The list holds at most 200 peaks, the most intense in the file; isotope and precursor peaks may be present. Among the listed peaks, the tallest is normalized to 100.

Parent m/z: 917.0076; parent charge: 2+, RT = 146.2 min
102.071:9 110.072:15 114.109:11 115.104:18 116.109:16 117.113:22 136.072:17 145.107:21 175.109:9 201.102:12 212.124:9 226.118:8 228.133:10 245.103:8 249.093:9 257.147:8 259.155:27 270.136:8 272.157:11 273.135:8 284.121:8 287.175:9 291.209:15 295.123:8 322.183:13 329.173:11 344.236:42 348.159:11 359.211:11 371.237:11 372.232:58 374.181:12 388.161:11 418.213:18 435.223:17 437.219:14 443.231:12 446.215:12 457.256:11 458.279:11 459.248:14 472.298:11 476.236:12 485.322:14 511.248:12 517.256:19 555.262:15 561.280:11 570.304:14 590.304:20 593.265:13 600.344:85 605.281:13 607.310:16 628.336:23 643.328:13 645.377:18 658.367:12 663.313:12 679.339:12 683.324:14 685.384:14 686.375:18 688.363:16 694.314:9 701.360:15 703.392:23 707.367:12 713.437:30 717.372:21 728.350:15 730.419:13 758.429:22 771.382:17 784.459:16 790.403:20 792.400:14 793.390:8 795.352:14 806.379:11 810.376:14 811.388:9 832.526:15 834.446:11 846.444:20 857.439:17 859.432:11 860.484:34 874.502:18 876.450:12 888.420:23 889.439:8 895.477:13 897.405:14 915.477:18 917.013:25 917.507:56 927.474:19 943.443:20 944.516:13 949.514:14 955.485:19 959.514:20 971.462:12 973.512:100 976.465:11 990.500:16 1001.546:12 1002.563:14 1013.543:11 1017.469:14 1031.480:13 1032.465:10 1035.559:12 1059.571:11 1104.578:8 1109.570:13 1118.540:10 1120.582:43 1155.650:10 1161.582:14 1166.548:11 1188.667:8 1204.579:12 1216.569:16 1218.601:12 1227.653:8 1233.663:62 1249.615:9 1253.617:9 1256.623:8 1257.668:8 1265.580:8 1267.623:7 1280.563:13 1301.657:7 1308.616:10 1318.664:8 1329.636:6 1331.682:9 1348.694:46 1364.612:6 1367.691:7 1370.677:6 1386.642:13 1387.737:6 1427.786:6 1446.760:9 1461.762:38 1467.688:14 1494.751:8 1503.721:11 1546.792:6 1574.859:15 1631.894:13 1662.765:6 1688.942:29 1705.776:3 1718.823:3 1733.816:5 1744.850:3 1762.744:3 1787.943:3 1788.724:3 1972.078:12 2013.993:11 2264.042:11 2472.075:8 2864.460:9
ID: (+144.10)-GGIIDLFPSGSPLPYR
Confidence: 99%
Chemical formula: C83[13C]3H133N20[15N]O23
Theoretical neutral mass: 1831.9954 Da
Intensity explained: 32%
From protein: Transcription-repair-coupling factor (mfd, A0A2W1K7B8)
Residues: 167-182
Precursor neutral mass: 1832.001 Da
Ions assigned: 645.377 y5, 876.450 y8, 973.512 y9, 1120.582 y10, 1233.663 y11, 1348.694 y12, 1461.762 y13, 1574.859 y14, 1631.894 y15, 259.155 b2, 372.232 b3, 485.322 b4, 600.344 b5, 713.437 b6, 860.484 b7, 418.213 y3-NH3, 628.336 y5-NH3, 859.432 y8-NH3, 955.485 y9-H2O, 1331.682 y12-NH3, 344.236 a3, 917.013 prec++, 114.109 tag reporter, 115.104 tag reporter, 116.109 tag reporter, 117.113 tag reporter

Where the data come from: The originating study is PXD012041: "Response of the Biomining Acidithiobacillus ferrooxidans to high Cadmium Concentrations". organism=Acidithiobacillus ferrooxidans ATCC 53993. Enzymatic digestion was performed using trypsin. Which instrument? TripleTOF 5600.